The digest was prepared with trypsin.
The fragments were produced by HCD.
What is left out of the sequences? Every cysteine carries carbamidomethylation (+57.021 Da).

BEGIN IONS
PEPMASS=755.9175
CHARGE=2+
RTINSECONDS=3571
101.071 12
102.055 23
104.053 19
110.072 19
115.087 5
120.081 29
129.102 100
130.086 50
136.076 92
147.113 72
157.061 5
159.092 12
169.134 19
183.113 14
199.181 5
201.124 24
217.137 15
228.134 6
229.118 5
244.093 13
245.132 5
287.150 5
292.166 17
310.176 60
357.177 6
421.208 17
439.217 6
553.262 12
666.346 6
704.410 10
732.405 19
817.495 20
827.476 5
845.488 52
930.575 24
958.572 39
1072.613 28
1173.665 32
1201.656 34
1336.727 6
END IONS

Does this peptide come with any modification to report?
No, there is none to report.

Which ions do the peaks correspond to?
mz,ion
147.11,y1
310.18,y2
439.22,y3
553.26,y4
666.35,y5
229.12,b2
732.41,b6
845.49,b7
958.57,b8
1072.61,b9
1201.66,b10
129.10,y1-H2O
130.09,y1-NH3
292.17,y2-H2O
421.21,y3-H2O
827.48,b7-H2O
102.06,a1
201.12,a2
704.41,a6
817.50,a7
930.58,a8
1173.67,a10
228.13,int. LN
244.09,int. NE
357.18,int. LNE
120.08,F immonium
136.08,Y immonium

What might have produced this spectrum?
- EVFRSIILNEYK (0.99)

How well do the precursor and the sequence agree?
Calculation gives m/z 755.9168, hence an error of +0.9 ppm.

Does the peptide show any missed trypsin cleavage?
1 missed, following R4.

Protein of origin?
Polyribonucleotide nucleotidyltransferase 1, mitochondrial (Pnpt1, Q8K1R3), residues 346 to 357.

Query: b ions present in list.
b2, b6, b7, b8, b9 and b10.